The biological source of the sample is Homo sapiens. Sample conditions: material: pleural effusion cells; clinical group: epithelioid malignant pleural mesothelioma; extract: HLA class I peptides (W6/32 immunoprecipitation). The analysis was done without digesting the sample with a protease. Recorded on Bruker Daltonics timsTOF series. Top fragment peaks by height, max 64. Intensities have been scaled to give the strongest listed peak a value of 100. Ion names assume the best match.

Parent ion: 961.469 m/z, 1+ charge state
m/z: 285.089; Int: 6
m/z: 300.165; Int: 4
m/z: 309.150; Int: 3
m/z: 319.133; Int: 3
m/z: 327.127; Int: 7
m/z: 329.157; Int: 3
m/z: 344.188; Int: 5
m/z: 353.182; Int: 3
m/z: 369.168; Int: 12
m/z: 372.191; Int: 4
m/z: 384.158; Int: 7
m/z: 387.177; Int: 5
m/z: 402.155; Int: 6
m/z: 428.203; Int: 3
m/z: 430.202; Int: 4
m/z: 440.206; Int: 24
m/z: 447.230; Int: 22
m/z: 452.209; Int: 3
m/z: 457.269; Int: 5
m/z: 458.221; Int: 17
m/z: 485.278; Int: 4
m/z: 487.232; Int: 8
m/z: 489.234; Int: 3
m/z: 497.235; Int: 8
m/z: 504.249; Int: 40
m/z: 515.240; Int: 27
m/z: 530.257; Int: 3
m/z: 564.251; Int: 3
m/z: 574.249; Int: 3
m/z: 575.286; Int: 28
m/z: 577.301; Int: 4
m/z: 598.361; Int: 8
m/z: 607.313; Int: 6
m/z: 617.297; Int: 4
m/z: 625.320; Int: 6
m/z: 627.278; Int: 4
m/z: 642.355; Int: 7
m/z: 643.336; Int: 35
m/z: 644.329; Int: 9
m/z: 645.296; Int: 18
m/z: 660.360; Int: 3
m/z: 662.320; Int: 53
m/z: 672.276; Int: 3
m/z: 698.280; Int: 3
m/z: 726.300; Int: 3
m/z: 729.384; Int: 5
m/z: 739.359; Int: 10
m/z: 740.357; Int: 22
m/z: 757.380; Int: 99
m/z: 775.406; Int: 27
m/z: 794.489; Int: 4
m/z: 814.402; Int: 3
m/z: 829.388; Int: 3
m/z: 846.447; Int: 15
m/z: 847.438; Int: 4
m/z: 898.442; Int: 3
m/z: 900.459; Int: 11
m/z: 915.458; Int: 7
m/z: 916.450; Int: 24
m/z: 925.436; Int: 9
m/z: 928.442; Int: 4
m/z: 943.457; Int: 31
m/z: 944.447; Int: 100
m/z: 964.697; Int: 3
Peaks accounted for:
mz,ion
319.133,y2 +NW
447.230,y3 +K
504.249,y4 +G
575.286,y5 +A
662.320,y6 +S
775.406,y7 +I
846.447,y8 +A
387.177,b4
458.221,b5 +A
515.240,b6 +G
643.336,b7 +K
757.380,b8 +N
487.232,y4-NH3
645.296,y6-NH3
369.168,b4-H2O
440.206,b5-H2O
497.235,b6-H2O
625.320,b7-H2O
739.359,b8-H2O
740.357,b8-NH3
729.384,a8
943.457,p-H2O
944.447,p-NH3
300.165,int(GKN)
344.188,int(SAGK)
644.329,b7 iso1
847.438,y8 iso1
Candidate sequences: {"DAISAGKNW": "99%"}
Modifications: none | Formula: C42H64N12O14 | Explained intensity: 78% | Cleavages seen: 8 of 8 | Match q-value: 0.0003 | Organism: Homo sapiens | Neutral mass: 960.462 Da